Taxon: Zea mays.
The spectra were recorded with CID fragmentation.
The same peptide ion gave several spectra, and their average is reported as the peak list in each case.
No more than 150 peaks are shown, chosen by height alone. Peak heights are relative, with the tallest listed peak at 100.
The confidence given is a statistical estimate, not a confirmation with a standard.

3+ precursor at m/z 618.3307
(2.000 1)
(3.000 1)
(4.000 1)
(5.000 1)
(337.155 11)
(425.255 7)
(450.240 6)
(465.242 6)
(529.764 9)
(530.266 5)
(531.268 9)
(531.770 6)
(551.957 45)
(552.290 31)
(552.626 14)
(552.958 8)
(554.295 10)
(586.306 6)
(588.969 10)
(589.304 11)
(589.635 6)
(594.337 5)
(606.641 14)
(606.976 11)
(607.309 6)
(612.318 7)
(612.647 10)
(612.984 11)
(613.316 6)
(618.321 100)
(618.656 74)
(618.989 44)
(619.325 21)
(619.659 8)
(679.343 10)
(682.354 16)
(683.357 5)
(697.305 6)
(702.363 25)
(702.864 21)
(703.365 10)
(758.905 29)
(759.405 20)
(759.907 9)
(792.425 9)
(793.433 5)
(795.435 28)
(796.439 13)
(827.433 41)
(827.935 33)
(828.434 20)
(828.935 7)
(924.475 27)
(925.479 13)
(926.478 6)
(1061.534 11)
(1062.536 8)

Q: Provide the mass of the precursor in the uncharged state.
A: M = (m/z − 1.00728) × 3 = 1851.970 Da.

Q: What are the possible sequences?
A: {"AQHLTQIHELQEHLR": 0.99}

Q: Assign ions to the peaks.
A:
parent^3 618.321
parent^3 iso1 618.656
y13^3 551.957
parent^3 iso2 618.989
y13^2 827.433
y13^2 iso1 827.935
y13^3 iso1 552.290
y12^2 758.905
y6 795.435
y7 924.475
y11^2 702.363
parent^3 iso3 619.325
y11^2 iso1 702.864
y12^2 iso1 759.405
y13^2 iso2 828.434
y5 682.354
y13^3 iso2 552.626
y6 iso1 796.439
y7 iso1 925.479
y8 1061.534
b3 337.155
parent-NH3^3 iso1 612.984
y11^2 iso2 703.365
parent-NH3^3 612.647
b6 679.343
y4 554.295
y8^2 531.268
b9^2 529.764
b7 792.425
y12^2 iso2 759.907
y13^3 iso3 552.958
y8 iso1 1062.536
parent-H2O^3 612.318
y13^2 iso3 828.935
y3 425.255
y8^2 iso1 531.770
parent-NH3^3 iso2 613.316
b10^2 586.306
b4 450.240
y7 iso2 926.478
b8^2 465.242
b7 iso1 793.433
y5 iso1 683.357
b9^2 iso1 530.266